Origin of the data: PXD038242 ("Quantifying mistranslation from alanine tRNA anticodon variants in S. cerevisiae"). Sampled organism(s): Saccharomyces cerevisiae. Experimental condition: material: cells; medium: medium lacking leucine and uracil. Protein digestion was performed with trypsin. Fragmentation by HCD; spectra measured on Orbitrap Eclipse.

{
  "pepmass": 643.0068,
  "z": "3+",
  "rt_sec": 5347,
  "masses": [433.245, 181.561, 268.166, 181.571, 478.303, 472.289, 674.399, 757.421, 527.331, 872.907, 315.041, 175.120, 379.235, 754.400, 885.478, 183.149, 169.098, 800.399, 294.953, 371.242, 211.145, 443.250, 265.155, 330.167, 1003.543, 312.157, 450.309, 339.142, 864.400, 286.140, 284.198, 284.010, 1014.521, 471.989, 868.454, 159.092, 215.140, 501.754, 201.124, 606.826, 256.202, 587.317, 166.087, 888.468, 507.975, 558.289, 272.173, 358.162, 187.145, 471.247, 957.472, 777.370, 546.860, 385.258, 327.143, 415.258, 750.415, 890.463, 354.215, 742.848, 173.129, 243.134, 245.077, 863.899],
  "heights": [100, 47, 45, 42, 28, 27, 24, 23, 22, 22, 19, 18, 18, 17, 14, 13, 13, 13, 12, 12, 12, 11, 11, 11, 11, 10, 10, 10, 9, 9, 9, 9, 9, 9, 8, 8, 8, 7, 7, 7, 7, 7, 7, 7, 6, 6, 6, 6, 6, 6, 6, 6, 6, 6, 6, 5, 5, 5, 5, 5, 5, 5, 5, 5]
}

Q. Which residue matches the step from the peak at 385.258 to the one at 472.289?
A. Gap of 87.031 observed, consistent with residue mass 87.032 for serine (S).

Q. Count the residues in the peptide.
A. Length: 17 residues.

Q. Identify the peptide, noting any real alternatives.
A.
1. VTELLDELEQLGDSPIR	99%

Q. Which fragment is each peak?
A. {"y1": 175.12, "y3": 385.26, "y4": 472.29, "y5": 587.32, "y7": 757.42, "y8": 885.48, "y9": 1014.52, "b2": 201.12, "b3": 330.17, "b4": 443.25, "b7": 800.40, "y8-17": 868.45, "b3-18": 312.16, "a2": 173.13, "a4": 415.26}

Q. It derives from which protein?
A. Peroxisomal membrane protein import receptor PEX19 (PEX19, Q07418), residues 284 to 300.

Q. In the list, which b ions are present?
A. b2, b3, b4 and b7.

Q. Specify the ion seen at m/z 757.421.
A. The m/z 757.421 peak is y7, meaning the last 7 residues (LGDSPIR), charge 1+.

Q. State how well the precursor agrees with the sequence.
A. Theory gives m/z 643.0055; the error is then +2.1 ppm.